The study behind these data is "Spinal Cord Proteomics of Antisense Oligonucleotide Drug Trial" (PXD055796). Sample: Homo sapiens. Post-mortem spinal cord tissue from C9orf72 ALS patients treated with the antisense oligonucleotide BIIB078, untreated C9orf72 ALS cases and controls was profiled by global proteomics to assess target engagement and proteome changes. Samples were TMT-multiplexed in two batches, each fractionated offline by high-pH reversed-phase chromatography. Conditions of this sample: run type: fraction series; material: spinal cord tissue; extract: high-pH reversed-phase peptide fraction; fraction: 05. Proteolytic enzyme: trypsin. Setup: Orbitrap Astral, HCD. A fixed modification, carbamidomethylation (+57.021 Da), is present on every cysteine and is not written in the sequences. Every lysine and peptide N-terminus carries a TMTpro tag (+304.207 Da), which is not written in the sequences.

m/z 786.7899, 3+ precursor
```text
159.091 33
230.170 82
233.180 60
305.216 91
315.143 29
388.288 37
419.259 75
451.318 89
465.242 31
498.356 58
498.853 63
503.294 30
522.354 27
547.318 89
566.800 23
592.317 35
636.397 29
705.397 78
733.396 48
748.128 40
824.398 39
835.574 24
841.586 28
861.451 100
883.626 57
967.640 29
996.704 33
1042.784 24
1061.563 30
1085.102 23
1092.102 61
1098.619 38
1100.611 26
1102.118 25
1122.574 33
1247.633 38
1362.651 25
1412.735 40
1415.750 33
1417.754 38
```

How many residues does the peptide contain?
Its length is 12 residues.

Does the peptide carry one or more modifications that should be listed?
No.

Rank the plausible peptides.
NQWQLSADDLKK, firm

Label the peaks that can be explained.
159.09 imm W | 305.22 tag ion | 315.14 int(QW) | 419.26 b1 | 451.32 y1 | 498.85 y3^2 | 547.32 b2 | 705.40 a3 | 733.40 b3 | 861.45 b4 | 883.63 y2 | 996.70 y3 | 1061.56 b6 | 1247.63 b8 | 1362.65 b9

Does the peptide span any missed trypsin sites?
It contains 1, located after K11.

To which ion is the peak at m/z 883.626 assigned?
m/z 883.626 is assigned as y2, that is, the last 2 residues (KK), charge 1+.

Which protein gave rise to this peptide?
2',3'-cyclic-nucleotide 3'-phosphodiesterase (CNP, P09543), residues 165 to 176.